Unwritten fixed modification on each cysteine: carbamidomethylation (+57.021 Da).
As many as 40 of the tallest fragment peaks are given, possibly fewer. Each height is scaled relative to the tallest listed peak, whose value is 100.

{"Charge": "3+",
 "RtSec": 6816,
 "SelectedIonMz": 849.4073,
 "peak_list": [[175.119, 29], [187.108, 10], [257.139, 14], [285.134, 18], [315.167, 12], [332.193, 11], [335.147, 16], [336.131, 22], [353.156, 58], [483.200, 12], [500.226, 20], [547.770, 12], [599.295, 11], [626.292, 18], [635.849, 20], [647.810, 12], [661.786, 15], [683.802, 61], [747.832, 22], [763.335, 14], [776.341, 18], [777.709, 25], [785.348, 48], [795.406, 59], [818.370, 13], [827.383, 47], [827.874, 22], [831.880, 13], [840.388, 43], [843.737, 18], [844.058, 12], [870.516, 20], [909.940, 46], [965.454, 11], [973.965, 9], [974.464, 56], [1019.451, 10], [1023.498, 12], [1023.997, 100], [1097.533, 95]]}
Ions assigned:
175.12: y1 +R
870.52: y7
635.85: y10^2 +RED
795.41: y13^2 +FGN(deam)
909.94: y16^2 +GGD
974.46: y17^2 +E
1024.00: y18^2 +V
1097.53: y19^2 +F
777.71: y20^3 +H
353.16: b3 +TNH
500.23: b4 +F
599.30: b5 +V
965.45: y17-18^2
335.15: b3-18
336.13: b3-17
483.20: b4-17
843.74: precursor-17^3
257.14: internal HF-28
285.13: internal HF
Candidate peptides: {"TNHFVEGGDFGN(deam)REDQINNLLR": 0.90}
Precursor error: +2.2 ppm
Explained intensity: 60%
Backbone bonds with an ion: 9 of 21
Protein match: Large ribosomal subunit protein uL30 (rpl-7, O01802)
Protein's organism: Caenorhabditis elegans
Neutral mass: 2545.200 Da

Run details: The study's record names Caenorhabditis elegans and Homo sapiens. Protein digestion was performed with trypsin. Instrument: Q Exactive HF, HCD.